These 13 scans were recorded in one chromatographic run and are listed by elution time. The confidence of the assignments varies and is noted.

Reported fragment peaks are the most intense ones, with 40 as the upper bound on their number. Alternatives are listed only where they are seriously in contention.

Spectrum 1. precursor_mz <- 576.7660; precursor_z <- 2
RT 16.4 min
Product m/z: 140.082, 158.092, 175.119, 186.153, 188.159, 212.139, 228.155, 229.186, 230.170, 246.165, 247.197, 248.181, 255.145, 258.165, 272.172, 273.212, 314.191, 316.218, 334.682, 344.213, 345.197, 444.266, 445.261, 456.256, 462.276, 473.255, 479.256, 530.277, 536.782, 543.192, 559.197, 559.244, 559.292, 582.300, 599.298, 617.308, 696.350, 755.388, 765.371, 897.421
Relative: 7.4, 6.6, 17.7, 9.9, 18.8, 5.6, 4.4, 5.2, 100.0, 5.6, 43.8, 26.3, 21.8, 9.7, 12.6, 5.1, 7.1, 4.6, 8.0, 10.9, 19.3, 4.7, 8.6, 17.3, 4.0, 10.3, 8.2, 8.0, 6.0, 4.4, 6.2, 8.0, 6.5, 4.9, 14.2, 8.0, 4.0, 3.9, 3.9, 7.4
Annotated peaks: 175.119 -> y1, 272.172 -> y2, 456.256 -> y4, 344.213 -> b1, 473.255 -> b2, 530.277 -> b3, 158.092 -> y1-NH3, 255.145 -> y2-NH3, 582.300 -> y6-H3PO4, 599.298 -> b4-H3PO4, 696.350 -> b5-H3PO4, 316.218 -> a1, 445.261 -> a2, 230.170 -> whole tag
Possible sequences:
1. (+229.16)-NEGS(+79.97)PSPR (90%)
2. (+229.16)-NEGSPS(+79.97)PR (10%)
The site of the modification is ambiguous.
Modifications: a TMT 6/10/11-plex tag on the N-terminus and phosphorylation on S4
Intensity explained: 49%
Species: Homo sapiens
Residues whose order the peaks leave open: P5-S6

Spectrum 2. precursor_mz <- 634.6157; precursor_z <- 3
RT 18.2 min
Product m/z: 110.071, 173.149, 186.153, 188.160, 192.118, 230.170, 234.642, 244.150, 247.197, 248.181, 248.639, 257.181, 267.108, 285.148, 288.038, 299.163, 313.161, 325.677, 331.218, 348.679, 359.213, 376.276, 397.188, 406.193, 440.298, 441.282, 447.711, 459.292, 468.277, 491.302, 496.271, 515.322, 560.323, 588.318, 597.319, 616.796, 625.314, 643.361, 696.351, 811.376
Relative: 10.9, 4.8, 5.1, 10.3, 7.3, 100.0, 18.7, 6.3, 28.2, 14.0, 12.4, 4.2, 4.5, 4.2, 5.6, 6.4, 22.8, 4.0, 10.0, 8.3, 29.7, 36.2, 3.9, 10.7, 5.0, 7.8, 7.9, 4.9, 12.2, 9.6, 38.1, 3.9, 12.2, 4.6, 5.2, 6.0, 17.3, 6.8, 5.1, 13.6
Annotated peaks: 376.276 -> y1, 491.302 -> y2, 359.213 -> b1, 496.271 -> b2, 248.639 -> b2++, 625.314 -> b3, 313.161 -> b3++, 696.351 -> b4, 348.679 -> b4++, 811.376 -> b5, 406.193 -> b5++, 560.323 -> y3-H2O, 397.188 -> b5-H2O++, 447.711 -> b6-H3PO4++, 331.218 -> a1, 468.277 -> a2, 597.319 -> a3, 267.108 -> internal-HE, 110.071 -> immonium H, 230.170 -> whole tag
Possible sequences:
1. (+229.16)-EHEADT(+79.97)ANM(+15.99)SDK(+229.16) (55%)
2. (+229.16)-EHEADTANM(+15.99)S(+79.97)DK(+229.16) (45%)
The site of the modification is ambiguous.
Species: Homo sapiens

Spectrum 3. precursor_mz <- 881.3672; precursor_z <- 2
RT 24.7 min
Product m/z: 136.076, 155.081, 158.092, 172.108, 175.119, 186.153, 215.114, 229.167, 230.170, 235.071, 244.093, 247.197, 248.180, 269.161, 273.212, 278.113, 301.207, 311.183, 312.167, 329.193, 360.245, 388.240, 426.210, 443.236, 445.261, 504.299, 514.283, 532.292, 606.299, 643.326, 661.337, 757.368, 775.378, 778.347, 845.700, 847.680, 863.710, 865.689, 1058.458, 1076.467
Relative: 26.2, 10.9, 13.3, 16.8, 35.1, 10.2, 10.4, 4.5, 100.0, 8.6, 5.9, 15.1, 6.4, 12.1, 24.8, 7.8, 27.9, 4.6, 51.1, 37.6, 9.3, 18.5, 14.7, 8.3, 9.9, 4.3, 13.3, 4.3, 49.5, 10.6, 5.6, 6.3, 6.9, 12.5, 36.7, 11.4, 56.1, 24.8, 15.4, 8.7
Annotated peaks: 175.119 -> y1, 329.193 -> y3, 443.236 -> y4, 606.299 -> y5, 778.347 -> y7, 301.207 -> b1, 388.240 -> b2, 445.261 -> b3, 158.092 -> y1-NH3, 215.114 -> y2-NH3, 311.183 -> y3-H2O, 312.167 -> y3-NH3, 426.210 -> y4-NH3, 514.283 -> b4-H3PO4, 643.326 -> b5-H3PO4, 757.368 -> b6-H3PO4, 1058.458 -> b9-H3PO4, 273.212 -> a1, 360.245 -> a2, 155.081 -> internal-PG, 244.093 -> internal-EN, 278.113 -> internal-YN, 136.076 -> immonium Y, 230.170 -> whole tag
Possible sequences:
1. (+229.16)-ASGS(+79.97)ENEGDYNPGR (99%)
Modifications: a TMT 6/10/11-plex tag on the N-terminus and phosphorylation on S4
Intensity explained: 69%
Species: Homo sapiens
Residues whose order the peaks leave open: S4-E7, G8-D9, P12-G13

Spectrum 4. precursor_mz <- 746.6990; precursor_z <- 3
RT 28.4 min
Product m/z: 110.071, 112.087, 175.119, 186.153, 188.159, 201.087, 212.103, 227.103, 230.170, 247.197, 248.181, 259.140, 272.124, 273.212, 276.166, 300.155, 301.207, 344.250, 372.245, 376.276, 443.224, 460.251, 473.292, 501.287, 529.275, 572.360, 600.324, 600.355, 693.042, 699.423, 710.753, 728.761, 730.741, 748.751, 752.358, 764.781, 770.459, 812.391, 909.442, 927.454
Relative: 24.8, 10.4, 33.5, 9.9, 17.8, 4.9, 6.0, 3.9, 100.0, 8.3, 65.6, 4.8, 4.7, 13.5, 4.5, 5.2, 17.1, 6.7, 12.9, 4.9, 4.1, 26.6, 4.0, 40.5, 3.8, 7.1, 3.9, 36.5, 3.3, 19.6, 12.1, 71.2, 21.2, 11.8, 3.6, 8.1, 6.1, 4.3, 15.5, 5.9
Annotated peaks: 175.119 -> y1, 276.166 -> y2, 460.251 -> y4, 301.207 -> b1, 372.245 -> b2, 501.287 -> b3, 600.355 -> b4, 699.423 -> b5, 770.459 -> b6, 259.140 -> y2-NH3, 443.224 -> y4-NH3, 529.275 -> y5-H3PO4, 812.391 -> y8-H3PO4, 909.442 -> y9-H3PO4, 273.212 -> a1, 344.250 -> a2, 473.292 -> a3, 572.360 -> a4, 300.155 -> internal-AEV, 112.087 -> immonium R-NH3, 230.170 -> whole tag
Possible sequences:
1. (+229.16)-AAEVVASAM(+15.99)RPGPES(+79.97)PSTR (98%)
Modifications: a TMT 6/10/11-plex tag on the N-terminus, oxidation on M9 and phosphorylation on S15
Intensity explained: 56%
Species: Homo sapiens
Residues whose order the peaks leave open: S7-S15, P16-S17

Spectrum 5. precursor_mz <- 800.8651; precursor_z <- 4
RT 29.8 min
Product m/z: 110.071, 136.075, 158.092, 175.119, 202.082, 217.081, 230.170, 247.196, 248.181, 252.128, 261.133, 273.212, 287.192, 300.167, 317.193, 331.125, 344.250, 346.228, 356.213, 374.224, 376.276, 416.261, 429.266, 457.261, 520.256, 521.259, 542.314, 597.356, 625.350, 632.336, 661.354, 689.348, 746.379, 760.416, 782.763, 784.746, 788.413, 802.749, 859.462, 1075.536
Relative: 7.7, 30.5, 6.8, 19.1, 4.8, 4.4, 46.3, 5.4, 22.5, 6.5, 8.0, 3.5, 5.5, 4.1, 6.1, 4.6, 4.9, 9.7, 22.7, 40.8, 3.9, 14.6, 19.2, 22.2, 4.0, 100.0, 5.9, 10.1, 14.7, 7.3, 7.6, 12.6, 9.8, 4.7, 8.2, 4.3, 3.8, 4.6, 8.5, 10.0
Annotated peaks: 175.119 -> y1, 317.193 -> y3, 416.261 -> y4, 632.336 -> y6, 746.379 -> y7, 859.462 -> y8, 1075.536 -> y10, 287.192 -> b1, 374.224 -> b2, 521.259 -> b3, 689.348 -> b5, 158.092 -> y1-NH3, 300.167 -> y3-NH3, 356.213 -> b2-H2O, 457.261 -> b3-CH4SO, 625.350 -> b5-CH4SO, 788.413 -> b6-CH4SO, 346.228 -> a2, 661.354 -> a5, 202.082 -> internal-NS, 217.081 -> internal-SE, 331.125 -> internal-NSE, 136.075 -> immonium Y, 230.170 -> whole tag
Possible sequences:
1. (+229.16)-GSM(+15.99)PAYS(+79.97)GNNM(+15.99)DK(+229.16)SDSELNSEVAAR (45%)
2. (+229.16)-GSM(+15.99)PAYSGNNM(+15.99)DK(+229.16)S(+79.97)DSELNSEVAAR (30%)
3. (+229.16)-GSM(+15.99)PAY(+79.97)SGNNM(+15.99)DK(+229.16)SDSELNSEVAAR (15%)
The site of the modification is ambiguous.
Species: Homo sapiens

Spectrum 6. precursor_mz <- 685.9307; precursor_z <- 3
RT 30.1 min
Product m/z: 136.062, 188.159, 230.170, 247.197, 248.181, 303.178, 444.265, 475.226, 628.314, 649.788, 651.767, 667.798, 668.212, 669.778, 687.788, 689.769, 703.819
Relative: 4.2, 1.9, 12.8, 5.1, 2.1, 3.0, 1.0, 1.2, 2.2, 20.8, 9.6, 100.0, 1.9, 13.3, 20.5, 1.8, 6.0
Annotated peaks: 303.178 -> y2, 475.226 -> y4, 444.265 -> b2, 628.314 -> b4-H3PO4, 230.170 -> whole tag
Possible sequences:
1. (+229.16)-VDDS(+79.97)PSTSGGS(+79.97)SDGDQR (20%)
2. (+229.16)-VDDS(+79.97)PSTSGGSS(+79.97)DGDQR (20%)
3. (+229.16)-VDDS(+79.97)PSTS(+79.97)GGSSDGDQR (15%)
4. (+229.16)-VDDS(+79.97)PS(+79.97)TSGGSSDGDQR (10%)
The site of the modification is ambiguous.

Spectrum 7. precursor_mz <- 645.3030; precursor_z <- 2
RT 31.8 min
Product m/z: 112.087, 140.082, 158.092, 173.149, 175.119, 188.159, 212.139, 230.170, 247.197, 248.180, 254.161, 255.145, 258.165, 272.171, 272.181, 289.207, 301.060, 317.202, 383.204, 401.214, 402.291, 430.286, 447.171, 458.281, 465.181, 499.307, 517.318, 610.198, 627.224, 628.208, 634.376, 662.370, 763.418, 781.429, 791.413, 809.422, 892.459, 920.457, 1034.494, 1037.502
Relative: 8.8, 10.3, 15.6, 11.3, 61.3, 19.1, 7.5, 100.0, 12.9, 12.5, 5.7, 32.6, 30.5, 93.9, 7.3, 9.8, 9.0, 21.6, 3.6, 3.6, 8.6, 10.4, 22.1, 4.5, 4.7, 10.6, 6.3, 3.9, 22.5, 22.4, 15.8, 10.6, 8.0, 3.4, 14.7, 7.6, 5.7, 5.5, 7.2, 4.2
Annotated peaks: 175.119 -> y1, 272.171 -> y2, 401.214 -> y3, 317.202 -> b1, 430.286 -> b2, 158.092 -> y1-NH3, 254.161 -> y2-H2O, 255.145 -> y2-NH3, 383.204 -> y3-H2O, 499.307 -> b3-H3PO4, 662.370 -> b4-H3PO4, 791.413 -> b5-H3PO4, 920.457 -> b6-H3PO4, 289.207 -> a1, 402.291 -> a2, 112.087 -> immonium R-NH3, 230.170 -> whole tag
Possible sequences:
1. (+229.16)-SLS(+79.97)YEEPR (99%)
Modifications: a TMT 6/10/11-plex tag on the N-terminus and phosphorylation on S3
Intensity explained: 62%
Species: Homo sapiens
Residues whose order the peaks leave open: S3-E5

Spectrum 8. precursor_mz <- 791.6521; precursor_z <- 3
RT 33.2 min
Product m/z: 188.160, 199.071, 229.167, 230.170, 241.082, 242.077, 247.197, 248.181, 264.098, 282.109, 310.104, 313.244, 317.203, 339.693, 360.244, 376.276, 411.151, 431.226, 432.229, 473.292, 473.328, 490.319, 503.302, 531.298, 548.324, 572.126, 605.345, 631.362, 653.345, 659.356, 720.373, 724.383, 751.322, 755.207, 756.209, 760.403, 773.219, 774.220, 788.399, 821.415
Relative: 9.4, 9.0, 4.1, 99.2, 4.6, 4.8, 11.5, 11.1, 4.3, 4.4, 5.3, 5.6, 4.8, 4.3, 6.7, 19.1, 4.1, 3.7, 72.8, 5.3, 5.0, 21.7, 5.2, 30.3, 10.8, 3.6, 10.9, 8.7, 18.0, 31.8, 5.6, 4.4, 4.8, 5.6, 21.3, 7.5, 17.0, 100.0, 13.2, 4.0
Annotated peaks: 376.276 -> y1, 490.319 -> y2, 605.345 -> y3, 720.373 -> y4, 821.415 -> y5, 317.203 -> b1, 432.229 -> b2, 531.298 -> b3, 659.356 -> b4, 788.399 -> b5, 473.292 -> y2-NH3, 503.302 -> a3, 631.362 -> a4, 760.403 -> a5, 230.170 -> whole tag
Possible sequences:
1. (+229.16)-SDVQEES(+79.97)EGS(+79.97)DTDDNK(+229.16) (90%)
Modifications: a TMT 6/10/11-plex tag on the N-terminus, phosphorylation on S7, phosphorylation on S10 and a TMT 6/10/11-plex tag on K16
Intensity explained: 55%
Species: Homo sapiens
Residues whose order the peaks leave open: E6-D11

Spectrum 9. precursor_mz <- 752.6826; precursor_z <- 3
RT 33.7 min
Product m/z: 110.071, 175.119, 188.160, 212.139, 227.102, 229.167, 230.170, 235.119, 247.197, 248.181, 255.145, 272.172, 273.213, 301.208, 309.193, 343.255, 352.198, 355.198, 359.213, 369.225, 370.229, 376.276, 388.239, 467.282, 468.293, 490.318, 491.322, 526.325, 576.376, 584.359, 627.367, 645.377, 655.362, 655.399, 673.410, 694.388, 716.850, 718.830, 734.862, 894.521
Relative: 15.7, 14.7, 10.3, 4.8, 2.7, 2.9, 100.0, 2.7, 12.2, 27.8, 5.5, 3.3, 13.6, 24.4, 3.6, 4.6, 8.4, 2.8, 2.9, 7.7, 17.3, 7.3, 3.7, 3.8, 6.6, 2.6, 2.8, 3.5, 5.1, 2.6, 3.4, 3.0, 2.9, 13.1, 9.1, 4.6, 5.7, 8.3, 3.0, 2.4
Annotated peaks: 175.119 -> y1, 272.172 -> y2, 369.225 -> y3, 468.293 -> y4, 694.388 -> y6, 526.325 -> y7++, 301.208 -> b1, 255.145 -> y2-NH3, 352.198 -> y3-NH3, 370.229 -> b2-H3PO4, 467.282 -> b3-H3PO4, 273.213 -> a1, 584.359 -> internal-K(+229.16)PE, 230.170 -> whole tag
Possible sequences:
1. (+229.16)-AS(+79.97)PNS(+79.97)DEDK(+229.16)PEVPPR (99%)
Modifications: a TMT 6/10/11-plex tag on the N-terminus, phosphorylation on S2, phosphorylation on S5 and a TMT 6/10/11-plex tag on K9
Intensity explained: 57%
Species: Homo sapiens
Residues whose order the peaks leave open: S2-D8, P10-E11

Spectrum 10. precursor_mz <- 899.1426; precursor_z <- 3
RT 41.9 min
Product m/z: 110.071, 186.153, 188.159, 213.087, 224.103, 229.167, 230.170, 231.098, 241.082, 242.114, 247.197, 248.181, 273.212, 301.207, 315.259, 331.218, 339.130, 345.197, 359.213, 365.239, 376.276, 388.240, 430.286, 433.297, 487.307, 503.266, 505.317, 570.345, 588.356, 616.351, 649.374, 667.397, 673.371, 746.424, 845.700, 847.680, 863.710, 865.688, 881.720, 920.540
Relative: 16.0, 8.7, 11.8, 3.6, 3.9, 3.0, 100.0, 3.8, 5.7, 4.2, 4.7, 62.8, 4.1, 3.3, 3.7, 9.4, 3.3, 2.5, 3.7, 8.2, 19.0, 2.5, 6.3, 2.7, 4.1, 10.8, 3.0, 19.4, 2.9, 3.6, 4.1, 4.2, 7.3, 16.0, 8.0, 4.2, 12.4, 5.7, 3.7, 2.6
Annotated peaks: 376.276 -> y1, 505.317 -> y2, 649.374 -> y4, 746.424 -> y5, 331.218 -> b1, 430.286 -> b2, 487.307 -> b3, 588.356 -> b4, 570.345 -> b4-H2O, 667.397 -> b5-H2O, 224.103 -> internal-PGS-H2O, 242.114 -> internal-PGS, 230.170 -> whole tag
Possible sequences:
1. (+229.16)-TVGTPIAS(+79.97)VPGSTNTGTVPGSEK(+229.16) (30%)
2. (+229.16)-TVGTPIASVPGSTNTGT(+79.97)VPGSEK(+229.16) (20%)
3. (+229.16)-TVGTPIASVPGS(+79.97)TNTGTVPGSEK(+229.16) (15%)
4. (+229.16)-TVGTPIASVPGSTNT(+79.97)GTVPGSEK(+229.16) (15%)
The site of the modification is ambiguous.

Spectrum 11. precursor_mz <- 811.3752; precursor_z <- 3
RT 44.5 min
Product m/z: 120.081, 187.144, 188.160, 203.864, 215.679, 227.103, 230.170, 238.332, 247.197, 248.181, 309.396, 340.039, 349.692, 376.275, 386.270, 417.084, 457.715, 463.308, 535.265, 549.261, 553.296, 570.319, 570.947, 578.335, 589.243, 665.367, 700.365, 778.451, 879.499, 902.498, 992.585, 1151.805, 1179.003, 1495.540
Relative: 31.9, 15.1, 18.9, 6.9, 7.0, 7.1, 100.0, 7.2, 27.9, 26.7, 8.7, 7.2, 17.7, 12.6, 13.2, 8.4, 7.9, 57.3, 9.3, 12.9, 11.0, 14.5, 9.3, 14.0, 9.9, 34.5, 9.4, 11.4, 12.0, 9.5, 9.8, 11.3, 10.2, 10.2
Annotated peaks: 376.275 -> y1, 463.308 -> y2, 578.335 -> y3, 665.367 -> y4, 778.451 -> y5, 879.499 -> y6, 992.585 -> y7, 386.270 -> b1, 349.692 -> b4-H3PO4++, 120.081 -> immonium F, 230.170 -> whole tag
Possible sequences:
1. (+229.16)-RDS(+79.97)QSS(+79.97)NEFLTISDSK(+229.16) (50%)
2. (+229.16)-RDS(+79.97)QS(+79.97)SNEFLTISDSK(+229.16) (35%)
3. (+229.16)-RDSQS(+79.97)S(+79.97)NEFLTISDSK(+229.16) (5%)
The site of the modification is ambiguous.
Species: Homo sapiens

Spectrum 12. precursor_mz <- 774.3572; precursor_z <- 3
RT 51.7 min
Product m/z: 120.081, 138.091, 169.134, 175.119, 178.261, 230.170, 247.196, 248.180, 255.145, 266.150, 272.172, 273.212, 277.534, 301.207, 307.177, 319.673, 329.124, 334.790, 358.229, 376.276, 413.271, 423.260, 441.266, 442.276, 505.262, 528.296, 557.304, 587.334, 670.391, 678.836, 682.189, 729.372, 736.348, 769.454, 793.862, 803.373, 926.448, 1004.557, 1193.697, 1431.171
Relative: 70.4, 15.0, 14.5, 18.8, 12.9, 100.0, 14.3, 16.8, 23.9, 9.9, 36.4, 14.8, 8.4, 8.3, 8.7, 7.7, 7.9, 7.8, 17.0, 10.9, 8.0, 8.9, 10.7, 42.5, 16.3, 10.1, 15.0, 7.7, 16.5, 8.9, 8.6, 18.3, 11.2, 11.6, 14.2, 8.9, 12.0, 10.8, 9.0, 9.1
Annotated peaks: 175.119 -> y1, 272.172 -> y2, 442.276 -> y4, 557.304 -> y5, 670.391 -> y6, 769.454 -> y7, 301.207 -> b1, 358.229 -> b2, 505.262 -> b3, 255.145 -> y2-NH3, 441.266 -> b3-CH4SO, 273.212 -> a1, 230.170 -> whole tag
Possible sequences:
1. (+229.16)-AGM(+15.99)S(+79.97)SNQSISS(+79.97)PVLDAVPR (30%)
2. (+229.16)-AGM(+15.99)SS(+79.97)NQSISS(+79.97)PVLDAVPR (25%)
3. (+229.16)-AGM(+15.99)SSNQS(+79.97)ISS(+79.97)PVLDAVPR (10%)
4. (+229.16)-AGM(+15.99)S(+79.97)SNQSIS(+79.97)SPVLDAVPR (10%)
The site of the modification is ambiguous.

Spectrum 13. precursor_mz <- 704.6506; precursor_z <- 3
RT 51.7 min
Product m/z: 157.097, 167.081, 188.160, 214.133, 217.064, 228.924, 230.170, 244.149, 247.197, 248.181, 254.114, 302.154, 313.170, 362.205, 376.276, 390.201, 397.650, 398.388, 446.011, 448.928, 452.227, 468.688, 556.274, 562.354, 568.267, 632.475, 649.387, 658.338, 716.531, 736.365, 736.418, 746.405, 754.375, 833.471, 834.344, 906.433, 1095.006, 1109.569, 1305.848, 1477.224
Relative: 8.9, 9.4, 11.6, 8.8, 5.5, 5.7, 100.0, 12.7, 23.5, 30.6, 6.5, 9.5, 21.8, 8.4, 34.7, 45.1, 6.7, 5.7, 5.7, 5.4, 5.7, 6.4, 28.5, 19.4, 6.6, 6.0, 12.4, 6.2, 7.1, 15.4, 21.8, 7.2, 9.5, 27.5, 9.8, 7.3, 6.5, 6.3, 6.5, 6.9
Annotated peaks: 376.276 -> y1, 562.354 -> y2, 649.387 -> y3, 736.418 -> y4, 833.471 -> y5, 390.201 -> b1, 556.274 -> b3-H3PO4, 754.375 -> b5-H3PO4, 834.344 -> b5-H2O, 362.205 -> a1, 230.170 -> whole tag
Possible sequences:
1. (+229.16)-C(+57.02)PS(+79.97)PTM(+15.99)S(+79.97)LPSSWK(+229.16) (90%)
2. (+229.16)-C(+57.02)PS(+79.97)PT(+79.97)M(+15.99)SLPSSWK(+229.16) (10%)
The site of the modification is ambiguous.
Modifications: a TMT 6/10/11-plex tag on the N-terminus, carbamidomethylation on C1, phosphorylation on S3, oxidation on M6, phosphorylation on S7 and a TMT 6/10/11-plex tag on K13
Intensity explained: 54%
Species: Homo sapiens
Residues whose order the peaks leave open: P2-L8

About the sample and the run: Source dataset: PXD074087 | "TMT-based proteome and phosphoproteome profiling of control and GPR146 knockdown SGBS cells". Species sampled: Homo sapiens. The study asks how the orphan receptor GPR146 shapes protein abundance and phosphorylation signalling in human SGBS preadipocytes. Control and GPR146 knockdown cells (three replicates each) were multiplexed with TMT6plex and analysed as total proteome input and as TiO2-enriched phosphopeptides, each fractionated by high-pH reversed phase. Urea lysis, TCEP/chloroacetamide, Lys-C/trypsin digestion, HLB desalting; TiO2 phosphopeptide enrichment; TMT6plex labelling, pooling, high-pH RP fractionation; nLC1000 with 50 cm EasySpray C18, 70 min gradient, Orbitrap Fusion Lumos DDA positive mode, HCD. Recorded for this sample: strain: SGBS; material: preadipocyte cells; extract: TiO2-enriched phosphopeptides; multiplexed conditions: control and GPR146 knockdown, 3 replicates each. enzyme=trypsin. Fragmentation by HCD; spectra measured on Orbitrap Fusion Lumos.